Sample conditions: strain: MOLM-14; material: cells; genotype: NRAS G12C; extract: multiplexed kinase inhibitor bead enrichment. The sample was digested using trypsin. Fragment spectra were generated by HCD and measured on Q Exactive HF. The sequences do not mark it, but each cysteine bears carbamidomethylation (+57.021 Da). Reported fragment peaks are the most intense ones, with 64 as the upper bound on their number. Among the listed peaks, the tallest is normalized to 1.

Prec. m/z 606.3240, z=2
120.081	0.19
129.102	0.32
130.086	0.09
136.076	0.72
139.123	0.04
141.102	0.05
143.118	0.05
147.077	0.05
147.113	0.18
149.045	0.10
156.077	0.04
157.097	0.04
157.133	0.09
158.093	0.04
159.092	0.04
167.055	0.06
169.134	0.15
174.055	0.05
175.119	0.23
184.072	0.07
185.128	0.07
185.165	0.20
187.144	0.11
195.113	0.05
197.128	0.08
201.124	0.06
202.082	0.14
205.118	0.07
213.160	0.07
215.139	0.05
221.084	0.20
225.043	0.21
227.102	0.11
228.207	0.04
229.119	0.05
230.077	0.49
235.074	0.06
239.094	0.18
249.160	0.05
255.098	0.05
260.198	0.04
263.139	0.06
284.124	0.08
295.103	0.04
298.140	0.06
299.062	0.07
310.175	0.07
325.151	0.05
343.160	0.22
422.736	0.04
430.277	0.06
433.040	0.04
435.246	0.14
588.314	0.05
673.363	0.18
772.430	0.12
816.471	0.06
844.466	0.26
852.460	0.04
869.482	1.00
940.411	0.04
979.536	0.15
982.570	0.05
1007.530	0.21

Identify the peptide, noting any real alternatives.
NDLPVNEAAIR
Probability correct: 99%

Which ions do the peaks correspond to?
m/z 175.119: y1
m/z 430.277: y4
m/z 673.363: y6
m/z 772.430: y7
m/z 869.482: y8
m/z 435.246: y8^2
m/z 982.570: y9
m/z 230.077: b2
m/z 343.160: b3
m/z 158.093: y1-17
m/z 852.460: y8-17
m/z 325.151: b3-18
m/z 202.082: a2

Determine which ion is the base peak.
m/z 869.482: y8, the last 8 residues (PVNEAAIR), charge 1+.

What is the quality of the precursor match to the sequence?
Error +2.3 ppm vs. calculated m/z 606.3226.